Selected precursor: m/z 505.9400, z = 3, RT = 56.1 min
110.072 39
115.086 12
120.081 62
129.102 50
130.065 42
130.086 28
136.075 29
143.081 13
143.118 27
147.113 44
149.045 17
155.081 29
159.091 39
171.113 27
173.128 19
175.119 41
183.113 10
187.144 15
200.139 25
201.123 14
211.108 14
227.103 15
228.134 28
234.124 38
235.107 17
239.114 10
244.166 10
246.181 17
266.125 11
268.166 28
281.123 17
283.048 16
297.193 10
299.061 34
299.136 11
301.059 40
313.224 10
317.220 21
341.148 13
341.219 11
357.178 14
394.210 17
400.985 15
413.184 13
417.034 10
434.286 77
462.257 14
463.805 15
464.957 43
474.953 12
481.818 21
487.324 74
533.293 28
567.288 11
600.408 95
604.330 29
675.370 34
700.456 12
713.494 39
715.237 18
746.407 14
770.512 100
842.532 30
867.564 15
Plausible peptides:
- (carb)-MDSKSGPGLIGLGIK, fairly high, 90%
Modified residues: carbamylation on the N-terminus
Calculated monoisotopic mass: 1514.8127 Da
Mass error: -9.5 ppm
Backbone bonds with an ion: 7 of 14
Source protein: Superkiller complex protein 3 (SKIC3, Q6PGP7)
Residues: 267-281
Taxon: Homo sapiens
Order taken from the database: M1-G6, G11-L12, G13-I14
Labelled peaks: 147.113 (y1), 317.220 (y3), 487.324 (y5), 244.166 (y5++), 600.408 (y6), 713.494 (y7), 770.512 (y8), 867.564 (y9), 434.286 (y9++), 129.102 (y1-H2O), 130.086 (y1-NH3), 228.134 (internal-GLG), 268.166 (internal-PGL), 299.136 (internal-SGPG), 341.219 (internal-GLIG)

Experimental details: Sample: Homo sapiens. Fragmentation | HCD.